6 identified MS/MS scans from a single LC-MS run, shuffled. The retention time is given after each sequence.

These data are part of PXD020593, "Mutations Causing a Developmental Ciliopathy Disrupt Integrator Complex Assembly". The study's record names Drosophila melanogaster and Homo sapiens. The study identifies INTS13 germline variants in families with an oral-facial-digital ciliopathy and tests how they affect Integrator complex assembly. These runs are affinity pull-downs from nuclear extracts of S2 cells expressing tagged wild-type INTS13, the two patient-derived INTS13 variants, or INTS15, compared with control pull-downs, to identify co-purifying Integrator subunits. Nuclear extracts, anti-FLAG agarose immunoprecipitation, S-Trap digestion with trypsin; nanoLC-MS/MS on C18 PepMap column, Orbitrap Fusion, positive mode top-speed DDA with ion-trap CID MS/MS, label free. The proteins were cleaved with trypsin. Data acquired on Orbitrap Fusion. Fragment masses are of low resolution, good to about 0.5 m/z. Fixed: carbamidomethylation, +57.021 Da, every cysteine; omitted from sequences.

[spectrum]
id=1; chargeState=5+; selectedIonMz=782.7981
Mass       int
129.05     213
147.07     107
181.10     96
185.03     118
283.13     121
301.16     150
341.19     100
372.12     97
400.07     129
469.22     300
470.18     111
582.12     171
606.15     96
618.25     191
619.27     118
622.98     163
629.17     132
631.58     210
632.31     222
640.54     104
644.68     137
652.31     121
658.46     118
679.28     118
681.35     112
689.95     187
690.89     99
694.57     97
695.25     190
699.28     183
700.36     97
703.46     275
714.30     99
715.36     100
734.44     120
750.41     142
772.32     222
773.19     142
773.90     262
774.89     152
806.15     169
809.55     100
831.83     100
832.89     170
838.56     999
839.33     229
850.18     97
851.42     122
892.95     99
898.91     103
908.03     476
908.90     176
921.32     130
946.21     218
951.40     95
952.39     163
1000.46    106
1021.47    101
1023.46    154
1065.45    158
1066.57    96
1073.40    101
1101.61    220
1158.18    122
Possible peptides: {"NSVVGHIGSTSGTTVPTLGSQDPHQHHLNSNAPLPPGAK": 0.99}
Fragment ions:
- 147.07: y1
- 372.12: y4
- 469.22: y5
- 582.12: y6
- 679.28: y7
- 750.41: y8
- 951.40: y10
- 1065.45: y11
- 658.46: y13^2+
- 908.03: y17^2+
- 1073.40: y20^2+
- 1101.61: y21^2+
- 1158.18: y22^2+
- 838.56: y24^3+
- 301.16: b3
- 400.07: b4
- 851.42: b9
- 952.39: b10
- 699.28: b15^2+
- 185.03: b2-17
- 1021.47: b11-18
- 470.18: y5 iso1
- 1066.57: y11 iso1
Eluted at 18.7 min

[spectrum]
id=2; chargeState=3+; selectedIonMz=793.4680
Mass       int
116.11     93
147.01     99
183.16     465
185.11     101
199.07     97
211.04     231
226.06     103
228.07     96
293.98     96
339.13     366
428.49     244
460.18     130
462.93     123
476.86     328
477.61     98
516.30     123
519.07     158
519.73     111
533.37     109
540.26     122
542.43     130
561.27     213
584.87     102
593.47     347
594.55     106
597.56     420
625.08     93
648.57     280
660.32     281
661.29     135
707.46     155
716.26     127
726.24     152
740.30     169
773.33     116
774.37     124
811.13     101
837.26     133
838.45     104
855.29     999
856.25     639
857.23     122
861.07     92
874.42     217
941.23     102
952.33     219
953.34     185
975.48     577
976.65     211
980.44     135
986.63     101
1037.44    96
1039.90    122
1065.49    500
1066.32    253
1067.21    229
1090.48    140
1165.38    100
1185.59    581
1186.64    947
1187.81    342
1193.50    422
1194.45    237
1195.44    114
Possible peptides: {"LLDRELDPLQPLTTLVTSLLK": 0.99}
Fragment ions:
- 147.01: y1
- 460.18: y4
- 561.27: y5
- 660.32: y6
- 773.33: y7
- 874.42: y8
- 975.48: y9
- 1185.59: y11
- 593.47: y11^2+
- 941.23: y17^2+
- 740.30: b6
- 855.29: b7
- 952.33: b8
- 476.86: b8^2+
- 1065.49: b9
- 533.37: b9^2+
- 1193.50: b10
- 597.56: b10^2+
- 837.26: b7-18
- 199.07: a2
- 1037.44: a9
- 661.29: y6 iso1
- 856.25: b7 iso1
- 976.65: y9 iso1
- 1066.32: b9 iso1
- 1194.45: b10 iso1
Eluted at 43.4 min

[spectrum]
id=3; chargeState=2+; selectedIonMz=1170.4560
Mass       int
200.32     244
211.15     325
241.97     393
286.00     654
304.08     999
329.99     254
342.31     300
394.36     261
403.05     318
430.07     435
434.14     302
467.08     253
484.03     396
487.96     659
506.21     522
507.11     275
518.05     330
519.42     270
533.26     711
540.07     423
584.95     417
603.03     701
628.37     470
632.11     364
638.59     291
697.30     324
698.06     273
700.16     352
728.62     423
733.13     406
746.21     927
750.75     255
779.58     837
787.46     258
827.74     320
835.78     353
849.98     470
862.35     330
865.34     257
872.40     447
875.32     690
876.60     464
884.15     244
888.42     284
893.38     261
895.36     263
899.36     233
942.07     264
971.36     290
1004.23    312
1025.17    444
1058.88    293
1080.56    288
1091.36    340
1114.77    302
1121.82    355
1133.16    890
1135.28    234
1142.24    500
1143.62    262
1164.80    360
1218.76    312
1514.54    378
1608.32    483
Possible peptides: {"TSDMANLDDEDEEENNDEVR": 0.99}
Fragment ions:
- 403.05: y3
- 518.05: y4
- 632.11: y5
- 746.21: y6
- 875.32: y7
- 1004.23: y8
- 1133.16: y9
- 304.08: b3
- 506.21: b5
- 733.13: b7
- 286.00: b3-18
- 603.03: b6-17
Eluted at 18.0 min

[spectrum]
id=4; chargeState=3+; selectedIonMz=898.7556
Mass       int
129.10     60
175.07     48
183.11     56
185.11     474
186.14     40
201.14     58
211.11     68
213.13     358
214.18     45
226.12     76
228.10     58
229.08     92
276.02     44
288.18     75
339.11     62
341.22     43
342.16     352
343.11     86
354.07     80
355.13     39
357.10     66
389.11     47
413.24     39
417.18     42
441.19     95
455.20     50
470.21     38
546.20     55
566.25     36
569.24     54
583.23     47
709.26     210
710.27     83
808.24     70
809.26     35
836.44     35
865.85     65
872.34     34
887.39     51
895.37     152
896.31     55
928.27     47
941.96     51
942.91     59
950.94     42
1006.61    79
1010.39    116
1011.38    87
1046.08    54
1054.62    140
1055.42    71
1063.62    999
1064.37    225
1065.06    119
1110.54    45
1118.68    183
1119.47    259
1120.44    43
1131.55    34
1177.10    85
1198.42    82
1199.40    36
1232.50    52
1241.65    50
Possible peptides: {"LVEVQPQQTKDDDGMDSVYEELR": 0.99}
Fragment ions:
- 175.07: y1
- 288.18: y2
- 417.18: y3
- 546.20: y4
- 709.26: y5
- 895.37: y7
- 1010.39: y8
- 1198.42: y10
- 836.44: y14^2+
- 950.94: y16^2+
- 1063.62: y18^2+
- 1177.10: y20^2+
- 1241.65: y21^2+
- 213.13: b2
- 342.16: b3
- 441.19: b4
- 569.24: b5
- 1054.62: y18-18^2+
- 1118.68: y19-18^2+
- 1232.50: y21-18^2+
- 185.11: a2
- 413.24: a4
- 710.27: y5 iso1
- 896.31: y7 iso1
- 1011.38: y8 iso1
- 1199.40: y10 iso1
Eluted at 24.4 min

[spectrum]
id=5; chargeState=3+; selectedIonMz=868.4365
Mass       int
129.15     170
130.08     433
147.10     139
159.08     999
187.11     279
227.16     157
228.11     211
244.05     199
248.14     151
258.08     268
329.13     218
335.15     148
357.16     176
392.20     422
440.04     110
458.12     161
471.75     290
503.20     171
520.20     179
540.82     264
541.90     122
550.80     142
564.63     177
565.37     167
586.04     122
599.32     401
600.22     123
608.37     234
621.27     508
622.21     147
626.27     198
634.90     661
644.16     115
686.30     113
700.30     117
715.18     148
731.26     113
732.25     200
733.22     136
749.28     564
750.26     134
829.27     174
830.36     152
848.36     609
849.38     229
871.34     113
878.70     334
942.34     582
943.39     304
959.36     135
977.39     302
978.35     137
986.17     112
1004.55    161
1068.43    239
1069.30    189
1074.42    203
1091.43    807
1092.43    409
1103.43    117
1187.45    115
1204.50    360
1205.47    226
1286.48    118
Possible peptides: {"DAAAEKENLWSAILNEVQTQGSTK": 0.99}
Fragment ions:
- 147.10: y1
- 248.14: y2
- 335.15: y3
- 392.20: y4
- 520.20: y5
- 621.27: y6
- 749.28: y7
- 848.36: y8
- 977.39: y9
- 1091.43: y10
- 1204.50: y11
- 187.11: b2
- 258.08: b3
- 329.13: b4
- 458.12: b5
- 715.18: b7
- 829.27: b8
- 942.34: b9
- 471.75: b9^2+
- 564.63: b10^2+
- 608.37: b11^2+
- 1286.48: b12
- 700.30: b13^2+
- 878.70: b16^2+
- 503.20: y5-17
- 731.26: y7-18
- 732.25: y7-17
- 959.36: y9-18
- 1074.42: y10-17
- 440.04: b5-18
- 634.90: b12-18^2+
- 1187.45: a11 or y11-17
- 159.08: immonium W
- 622.21: y6 iso1
- 750.26: y7 iso1
- 849.38: y8 iso1
- 943.39: b9 iso1
- 978.35: y9 iso1
- 1092.43: y10 iso1
- 1205.47: y11 iso1
Eluted at 33.2 min

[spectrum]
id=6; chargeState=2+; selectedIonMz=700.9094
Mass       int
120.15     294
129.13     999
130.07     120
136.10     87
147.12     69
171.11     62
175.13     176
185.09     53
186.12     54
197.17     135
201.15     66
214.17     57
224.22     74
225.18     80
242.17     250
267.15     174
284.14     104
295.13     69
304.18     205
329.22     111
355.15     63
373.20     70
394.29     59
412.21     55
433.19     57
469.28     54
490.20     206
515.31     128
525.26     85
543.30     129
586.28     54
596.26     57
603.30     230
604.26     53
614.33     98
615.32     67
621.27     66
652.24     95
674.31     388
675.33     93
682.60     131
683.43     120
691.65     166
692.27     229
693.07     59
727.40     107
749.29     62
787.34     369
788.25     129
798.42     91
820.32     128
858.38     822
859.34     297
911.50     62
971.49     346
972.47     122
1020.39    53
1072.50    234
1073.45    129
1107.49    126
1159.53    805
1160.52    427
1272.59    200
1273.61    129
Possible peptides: {"KLSTIALALGEER": 0.99}
Fragment ions:
- 175.13: y1
- 304.18: y2
- 433.19: y3
- 490.20: y4
- 603.30: y5
- 674.31: y6
- 787.34: y7
- 394.29: y7^2+
- 858.38: y8
- 971.49: y9
- 1072.50: y10
- 1159.53: y11
- 1272.59: y12
- 242.17: b2
- 329.22: b3
- 543.30: b5
- 614.33: b6
- 727.40: b7
- 798.42: b8
- 911.50: b9
- 224.22: b2-18
- 225.18: b2-17
- 412.21: b4-18
- 525.26: b5-18
- 596.26: b6-18
- 214.17: a2
- 515.31: a5
- 604.26: y5 iso1
- 675.33: y6 iso1
- 788.25: y7 iso1
- 859.34: y8 iso1
- 972.47: y9 iso1
- 1073.45: y10 iso1
- 1160.52: y11 iso1
- 1273.61: y12 iso1
Eluted at 21.2 min